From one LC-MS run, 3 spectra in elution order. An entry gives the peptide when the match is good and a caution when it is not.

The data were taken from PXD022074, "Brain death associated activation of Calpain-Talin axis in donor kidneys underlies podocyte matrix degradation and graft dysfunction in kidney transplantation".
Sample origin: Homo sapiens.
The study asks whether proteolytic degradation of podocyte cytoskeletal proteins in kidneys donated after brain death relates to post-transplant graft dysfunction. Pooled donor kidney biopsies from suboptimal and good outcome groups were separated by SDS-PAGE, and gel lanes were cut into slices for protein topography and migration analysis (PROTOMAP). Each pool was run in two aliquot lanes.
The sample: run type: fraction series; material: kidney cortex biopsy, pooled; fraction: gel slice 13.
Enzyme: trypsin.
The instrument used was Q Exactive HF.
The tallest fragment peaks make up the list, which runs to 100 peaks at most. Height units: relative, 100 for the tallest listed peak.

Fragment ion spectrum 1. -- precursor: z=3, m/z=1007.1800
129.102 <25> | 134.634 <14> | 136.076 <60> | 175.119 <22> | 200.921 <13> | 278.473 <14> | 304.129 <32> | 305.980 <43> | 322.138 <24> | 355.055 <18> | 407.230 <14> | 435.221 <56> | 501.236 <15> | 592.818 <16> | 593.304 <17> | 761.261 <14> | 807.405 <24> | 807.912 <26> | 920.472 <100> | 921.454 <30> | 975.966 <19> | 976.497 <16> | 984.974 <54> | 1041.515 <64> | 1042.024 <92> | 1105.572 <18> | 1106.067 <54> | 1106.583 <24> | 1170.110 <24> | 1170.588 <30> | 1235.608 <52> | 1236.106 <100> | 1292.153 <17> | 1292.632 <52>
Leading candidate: ASYILMEKIEPEPFENC[Carbamidomethyl]LLRPGSPAR isolated at M+2 - 90%
Order not fixed by the main ion series: A1-Y3, P11-E12, P13-A25
Fragment assignments:
* 136.076 = imm(Y)
* 175.119 = y1
* 304.129 = b3-H2O
* 322.138 = b3
* 407.230 = a4
* 435.221 = b4
* 807.405 = y14^2
* 807.912 = y14^2 iso1
* 920.472 = y16^2
* 975.966 = y17-H2O^2
* 984.974 = y17^2
* 1041.515 = y18^2
* 1042.024 = y18^2 iso1
* 1105.572 = y19^2
* 1106.067 = y19^2 iso1
* 1170.110 = y20^2
* 1235.608 = y21^2
* 1236.106 = y21^2 iso1
* 1292.153 = y22^2

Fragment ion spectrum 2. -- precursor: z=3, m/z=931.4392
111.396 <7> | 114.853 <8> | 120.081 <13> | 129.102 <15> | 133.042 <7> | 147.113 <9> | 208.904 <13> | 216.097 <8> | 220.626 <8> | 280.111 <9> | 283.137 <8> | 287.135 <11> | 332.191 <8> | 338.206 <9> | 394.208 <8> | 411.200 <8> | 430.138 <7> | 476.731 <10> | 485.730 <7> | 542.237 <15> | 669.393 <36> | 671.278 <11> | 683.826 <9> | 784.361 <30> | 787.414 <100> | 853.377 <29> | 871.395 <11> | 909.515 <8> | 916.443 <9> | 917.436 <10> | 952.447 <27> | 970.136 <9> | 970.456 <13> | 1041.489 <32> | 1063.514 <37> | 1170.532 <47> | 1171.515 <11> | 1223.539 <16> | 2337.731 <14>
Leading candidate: [Acetyl]-AYHEQLSVAEITNAC[Carbamidomethyl]FEPANQMVK - 30% or something else - 70%
Fragment assignments:
* 120.081 = imm(F)
* 129.102 = y1-H2O
* 133.042 = imm(C(cam))
* 147.113 = y1
* 216.097 = int. TN
* 283.137 = int. PAN
* 287.135 = int. TNA
* 394.208 = y7^2
* 476.731 = b8-H2O^2
* 485.730 = b8^2
* 542.237 = int. PANQM
* 671.278 = b5
* 683.826 = b12-H2O^2
* 784.361 = b6
* 787.414 = y7
* 853.377 = b7-H2O
* 871.395 = b7
* 916.443 = y8
* 952.447 = b8-H2O
* 970.456 = b8
* 1041.489 = b9
* 1063.514 = y9
* 1170.532 = b10
* 1223.539 = y10

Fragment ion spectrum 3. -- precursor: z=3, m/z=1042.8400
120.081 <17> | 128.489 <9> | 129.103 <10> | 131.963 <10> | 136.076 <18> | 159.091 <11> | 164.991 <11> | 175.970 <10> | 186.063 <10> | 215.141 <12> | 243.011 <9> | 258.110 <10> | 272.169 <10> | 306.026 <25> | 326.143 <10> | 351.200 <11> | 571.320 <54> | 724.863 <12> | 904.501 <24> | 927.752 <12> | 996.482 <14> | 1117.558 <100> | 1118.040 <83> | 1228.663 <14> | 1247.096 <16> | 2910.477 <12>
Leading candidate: LELNYC[Carbamidomethyl]VPMGVQTGDRIC[Carbamidomethyl]DGVQFGAGIR isolated at M+1 - 55% or something else - 45%
Fragment assignments:
* 120.081 = imm(F)
* 136.076 = imm(Y)
* 215.141 = a2
* 724.863 = y13^2
* 904.501 = y9
* 1117.558 = y21^2
* 1247.096 = y23^2